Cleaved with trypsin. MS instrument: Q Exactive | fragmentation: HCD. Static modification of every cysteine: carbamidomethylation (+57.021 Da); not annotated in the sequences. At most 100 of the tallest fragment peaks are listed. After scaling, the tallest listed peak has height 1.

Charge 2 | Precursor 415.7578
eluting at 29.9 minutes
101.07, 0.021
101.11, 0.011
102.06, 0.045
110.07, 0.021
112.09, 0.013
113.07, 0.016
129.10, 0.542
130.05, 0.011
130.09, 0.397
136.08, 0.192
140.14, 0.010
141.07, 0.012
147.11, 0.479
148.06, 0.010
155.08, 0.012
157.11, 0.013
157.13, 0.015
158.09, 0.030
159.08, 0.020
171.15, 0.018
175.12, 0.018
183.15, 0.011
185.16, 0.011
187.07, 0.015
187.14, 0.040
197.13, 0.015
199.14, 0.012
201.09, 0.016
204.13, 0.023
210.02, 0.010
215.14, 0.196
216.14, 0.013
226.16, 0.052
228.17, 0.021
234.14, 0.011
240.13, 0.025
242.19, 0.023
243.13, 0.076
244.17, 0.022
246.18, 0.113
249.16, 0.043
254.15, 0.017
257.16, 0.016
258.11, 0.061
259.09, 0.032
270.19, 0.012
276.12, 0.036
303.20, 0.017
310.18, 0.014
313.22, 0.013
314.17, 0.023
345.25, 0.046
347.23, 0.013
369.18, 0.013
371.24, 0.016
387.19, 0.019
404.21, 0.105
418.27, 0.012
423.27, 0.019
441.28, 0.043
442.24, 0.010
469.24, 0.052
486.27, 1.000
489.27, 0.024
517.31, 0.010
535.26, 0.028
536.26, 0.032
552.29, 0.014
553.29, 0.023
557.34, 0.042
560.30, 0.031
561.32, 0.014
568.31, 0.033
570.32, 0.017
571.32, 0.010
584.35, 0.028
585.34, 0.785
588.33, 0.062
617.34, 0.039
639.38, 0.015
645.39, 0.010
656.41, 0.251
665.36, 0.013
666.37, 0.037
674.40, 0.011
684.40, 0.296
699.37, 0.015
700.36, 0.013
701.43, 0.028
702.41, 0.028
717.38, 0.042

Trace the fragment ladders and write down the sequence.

The precursor at m/z 415.7578 with charge 2+ has a neutral mass of 829.501 Da.

Take water plus a proton (19.018) as the start and read the y series from the C-terminus:
y1 147.11: +128.09 = K
y2 246.18: +99.07 = V
y3 345.25: +99.07 = V
y5 561.32: +216.07 = perhaps D + T, or E + S (order unknown)
MH+ minus the last y ion: 269.19 = perhaps L/I + R (order unknown)

b series, N-terminal end first, starting from the mass of a proton (1.007):
b2 270.19: +269.18 = perhaps L/I + R (order unknown)
b3 371.24: +101.05 = T
b4 486.27: +115.03 = D
b5 585.34: +99.07 = V
b6 684.40: +99.06 = V
From: last b ion; to: whole peptide (MH+ - H2O); difference: 128.10 = K

Combined: (269.18 Da)TDVVK. These steps give only the mass of each gap.

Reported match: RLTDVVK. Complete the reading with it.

269.18 = RL (calculated 269.185)
Whole peptide: calculated 829.502 Da, measured 829.501.

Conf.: 0.99
Assigned peaks: 101.11: imm K | 112.09: imm R-NH3 | 129.10: y1-H2O | 130.09: y1-NH3 | 147.11: y1 | 171.15: int. VV-CO | 187.14: int. LT-CO | 197.13: int. LT-H2O | 199.14: int. VV | 215.14: int. LT | 228.17: y2-H2O | 246.18: y2 | 270.19: b2 | 314.17: int. DVV | 345.25: y3 | 371.24: b3 | 469.24: b4-NH3 | 486.27: b4 | 557.34: a5 | 561.32: y5 | 568.31: b5-NH3 | 585.34: b5 | 656.41: a6 | 684.40: b6